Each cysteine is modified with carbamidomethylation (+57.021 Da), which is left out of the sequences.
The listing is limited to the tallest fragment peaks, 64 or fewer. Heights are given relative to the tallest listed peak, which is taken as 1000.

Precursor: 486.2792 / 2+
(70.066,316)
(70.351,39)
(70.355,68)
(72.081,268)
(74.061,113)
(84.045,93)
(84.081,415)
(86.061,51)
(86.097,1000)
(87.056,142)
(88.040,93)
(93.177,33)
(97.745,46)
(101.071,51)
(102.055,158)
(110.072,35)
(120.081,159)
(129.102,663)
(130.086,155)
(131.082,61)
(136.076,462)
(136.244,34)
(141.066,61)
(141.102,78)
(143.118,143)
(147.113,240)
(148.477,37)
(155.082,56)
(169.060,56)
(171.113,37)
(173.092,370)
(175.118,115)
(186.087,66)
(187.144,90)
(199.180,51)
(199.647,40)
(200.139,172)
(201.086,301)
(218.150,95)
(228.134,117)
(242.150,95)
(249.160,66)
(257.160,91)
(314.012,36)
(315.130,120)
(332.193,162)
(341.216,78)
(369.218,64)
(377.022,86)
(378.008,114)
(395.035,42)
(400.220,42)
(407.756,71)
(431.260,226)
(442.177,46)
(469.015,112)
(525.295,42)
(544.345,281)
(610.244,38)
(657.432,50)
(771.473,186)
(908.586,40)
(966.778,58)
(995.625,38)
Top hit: AENLIVNAK (99%)
PTMs: none
Precursor error: -0.9 ppm
Explained intensity: 59%
Cleavages seen: 7 of 8
Protein: Tetratricopeptide repeat-containing protein (SAMN05444388_105333, A0A1M5PDG3)
Specificity: one end was not made by the enzyme
Residues the ladder does not order: A1-E2
Marked peaks:
72.081,imm(V)
84.045,imm(E-H2O)
84.081,imm(K-NH3)
86.097,imm(L/I)
87.056,imm(N)
102.055,imm(E)
129.102,y1-H2O
130.086,y1-NH3
147.113,y1
173.092,a2
200.139,y2-H2O
201.086,b2
218.150,y2
315.130,b3
332.193,y3
341.216,int NLI
431.260,y4
544.345,y5
657.432,y6
771.473,y7

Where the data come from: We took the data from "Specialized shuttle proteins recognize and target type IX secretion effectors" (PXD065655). Source species: Flavobacterium johnsoniae. Experimental condition: strain: CJ1827 (streptomycin-resistant derivative of ATCC 17061); material: cell lysate; medium: Casitone Yeast Extract (CYE); extract: anti-GFP co-immunoprecipitation after DSSO cross-linking. Peptides were produced with trypsin as the protease. The instrument in this experiment was Q Exactive Plus. Fragments with a clear isotope pattern were recalculated as singly charged ions.